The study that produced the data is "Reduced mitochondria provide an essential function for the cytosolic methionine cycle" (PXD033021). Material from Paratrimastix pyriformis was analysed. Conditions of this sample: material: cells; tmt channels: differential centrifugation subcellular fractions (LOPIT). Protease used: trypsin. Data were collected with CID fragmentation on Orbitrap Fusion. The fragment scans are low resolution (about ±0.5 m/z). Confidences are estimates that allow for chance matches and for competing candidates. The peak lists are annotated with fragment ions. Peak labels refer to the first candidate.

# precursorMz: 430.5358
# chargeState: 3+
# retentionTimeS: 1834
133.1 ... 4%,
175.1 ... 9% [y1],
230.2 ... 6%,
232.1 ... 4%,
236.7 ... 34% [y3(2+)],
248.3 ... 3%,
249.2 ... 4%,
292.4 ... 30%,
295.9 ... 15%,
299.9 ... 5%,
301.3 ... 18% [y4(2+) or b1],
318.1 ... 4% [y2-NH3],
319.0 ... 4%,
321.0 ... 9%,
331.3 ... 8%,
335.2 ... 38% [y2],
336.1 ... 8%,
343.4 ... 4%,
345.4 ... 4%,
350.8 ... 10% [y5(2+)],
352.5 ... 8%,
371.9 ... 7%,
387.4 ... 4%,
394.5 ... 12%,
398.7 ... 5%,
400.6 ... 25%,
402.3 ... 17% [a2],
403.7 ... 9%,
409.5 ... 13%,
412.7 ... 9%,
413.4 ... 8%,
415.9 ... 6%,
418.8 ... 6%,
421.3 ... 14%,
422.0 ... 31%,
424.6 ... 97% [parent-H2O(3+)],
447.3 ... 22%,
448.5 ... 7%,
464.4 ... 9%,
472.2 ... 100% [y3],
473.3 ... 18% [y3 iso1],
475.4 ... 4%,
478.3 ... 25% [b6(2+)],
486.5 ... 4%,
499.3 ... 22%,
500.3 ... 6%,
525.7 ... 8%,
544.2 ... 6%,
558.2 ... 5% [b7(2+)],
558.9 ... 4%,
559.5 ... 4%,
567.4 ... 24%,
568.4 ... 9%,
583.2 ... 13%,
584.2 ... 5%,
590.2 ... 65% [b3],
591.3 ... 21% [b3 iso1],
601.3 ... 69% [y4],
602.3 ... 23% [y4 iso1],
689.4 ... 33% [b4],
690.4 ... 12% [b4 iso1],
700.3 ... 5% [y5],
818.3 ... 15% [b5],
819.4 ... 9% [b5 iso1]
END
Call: (+229.16)-AEC(+57.02)VEHC(+57.02)R
P(correct): 99%
Alternative assignments: -
Chemical formula: C48[13C]4H85N16[15N]O17S2
Precursor error: +0.0 ppm
Bonds covered: 5 of 7
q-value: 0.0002
Taxon: Paratrimastix pyriformis